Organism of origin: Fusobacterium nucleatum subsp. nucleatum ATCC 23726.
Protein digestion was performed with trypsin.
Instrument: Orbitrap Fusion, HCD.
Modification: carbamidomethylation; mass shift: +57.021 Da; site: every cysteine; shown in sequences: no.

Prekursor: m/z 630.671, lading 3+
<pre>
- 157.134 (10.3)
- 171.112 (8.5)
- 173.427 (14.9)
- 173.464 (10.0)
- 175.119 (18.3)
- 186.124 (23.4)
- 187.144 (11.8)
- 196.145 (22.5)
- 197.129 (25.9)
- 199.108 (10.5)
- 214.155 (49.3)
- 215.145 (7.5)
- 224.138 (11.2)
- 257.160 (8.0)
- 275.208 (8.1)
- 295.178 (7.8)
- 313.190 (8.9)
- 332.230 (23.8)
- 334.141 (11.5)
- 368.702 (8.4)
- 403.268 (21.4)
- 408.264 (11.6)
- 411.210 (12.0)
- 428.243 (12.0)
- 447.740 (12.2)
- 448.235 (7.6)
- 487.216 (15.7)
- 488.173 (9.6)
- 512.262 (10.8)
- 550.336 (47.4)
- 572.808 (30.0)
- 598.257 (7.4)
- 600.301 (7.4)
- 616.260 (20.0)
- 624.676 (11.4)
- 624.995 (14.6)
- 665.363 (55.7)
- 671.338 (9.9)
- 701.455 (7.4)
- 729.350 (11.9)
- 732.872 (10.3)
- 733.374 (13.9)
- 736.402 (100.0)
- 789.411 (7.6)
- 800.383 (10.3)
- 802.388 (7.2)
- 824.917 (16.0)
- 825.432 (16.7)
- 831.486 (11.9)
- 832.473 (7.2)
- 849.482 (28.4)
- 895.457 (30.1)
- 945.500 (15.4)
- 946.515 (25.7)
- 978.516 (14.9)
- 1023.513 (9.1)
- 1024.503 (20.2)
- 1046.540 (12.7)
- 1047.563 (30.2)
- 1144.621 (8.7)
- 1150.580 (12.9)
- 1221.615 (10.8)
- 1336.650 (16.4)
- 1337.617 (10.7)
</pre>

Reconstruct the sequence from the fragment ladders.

For precursor m/z 630.671 and charge 3+: neutral mass 1888.991 Da.

Reading from the C-terminal end, the y series starts at water plus a proton (19.018):
y2 275.208: +256.190 = a mass that would fit K + K
y3 332.230: +57.022 = G
y4 403.268: +71.038 = A
y5 550.336: +147.068 = F
y6 665.363: +115.027 = D
y7 736.402: +71.039 = A
y8 849.482: +113.080 = L/I
y9 978.516: +129.034 = E
y11 1150.580: +172.064 = maybe D + G; order not shown
y12 1221.615: +71.035 = A
y13 1336.650: +115.035 = D
From: last y ion; to: whole peptide (MH+); difference: 553.35 = an unresolved gap

Sequence with mass gaps: (553.35 Da)DA(172.064 Da)ELADFAG(256.190 Da). L stands for leucine or isoleucine, which have the same mass.

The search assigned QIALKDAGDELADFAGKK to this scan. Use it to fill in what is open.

553.35 = QIALK (calculated 553.359)
172.064 = GD (calculated 172.048)
256.190 = KK (calculated 256.190)
Whole peptide: calculated 1888.989 Da, measured 1888.991.

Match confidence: 0.99
Ion assignments: internal GK (186.12), a2 (214.16), b2-H2O (224.14), internal AGK (257.16), y2 (275.21), b3-H2O (295.18), b3 (313.19), y3 (332.23), internal ADF (334.14), y7 2+ (368.70), y4 (403.27), b4-H2O (408.26), b9-H2O 2+ (447.74), b9-NH3 2+ (448.24), b10-H2O 2+ (512.26), y5 (550.34), p-H2O 3+ (624.68), p-NH3 3+ (625.00), y6 (665.36), y14 2+ (732.87), y14 2+ isotope (733.37), y7 (736.40), y15 2+ (789.41), y8-H2O (831.49), y8-NH3 (832.47), y8 (849.48), b9-NH3 (895.46), p 2+ (945.50), y9 (978.52), b10-H2O (1023.51), b10-NH3 (1024.50), y11 (1150.58), y12 (1221.62), y13 (1336.65)